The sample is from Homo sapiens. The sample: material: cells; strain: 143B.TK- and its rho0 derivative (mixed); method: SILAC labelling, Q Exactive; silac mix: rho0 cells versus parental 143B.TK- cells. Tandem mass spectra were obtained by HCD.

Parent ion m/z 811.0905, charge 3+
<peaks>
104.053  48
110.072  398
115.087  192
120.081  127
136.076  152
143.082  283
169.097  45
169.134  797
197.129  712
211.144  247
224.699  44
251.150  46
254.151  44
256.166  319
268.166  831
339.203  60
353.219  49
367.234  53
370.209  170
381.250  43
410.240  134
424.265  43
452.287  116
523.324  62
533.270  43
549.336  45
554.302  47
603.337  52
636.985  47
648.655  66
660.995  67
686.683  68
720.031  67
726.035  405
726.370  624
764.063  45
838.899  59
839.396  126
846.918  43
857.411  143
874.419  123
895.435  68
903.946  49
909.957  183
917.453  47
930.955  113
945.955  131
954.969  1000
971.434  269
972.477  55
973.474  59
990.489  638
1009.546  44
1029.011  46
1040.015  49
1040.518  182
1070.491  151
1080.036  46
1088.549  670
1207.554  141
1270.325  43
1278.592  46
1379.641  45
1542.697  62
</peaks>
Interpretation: AALPVAPVGLYTAHVGYSMYHLT, probability 99%
PTMs: none; Share of listed intensity explained: 79%; Bonds covered: 13 of 22; Measured neutral mass: 2430.250 Da
Peak assignments: 370.21 y3, 533.27 y4, 971.43 y8, 1070.49 y9, 1207.55 y10, 1278.59 y11, 1379.64 y12, 1542.70 y13, 954.97 y17^2, 990.49 y18^2, 1040.02 y19^2, 1088.55 y20^2, 726.04 y20^3, 143.08 b2, 256.17 b3, 353.22 b4, 452.29 b5, 523.32 b6, 945.96 y17-18^2, 115.09 a2, 169.10 internal AP, 169.13 internal PV-28, 197.13 internal PV, 211.14 internal LP, 251.15 internal HL, 254.15 internal PVG, 268.17 internal PVA, 367.23 internal VAPV, 381.25 internal ALPV, 104.05 immonium M, 110.07 immonium H, 136.08 immonium Y, 726.37 y20^3 isotope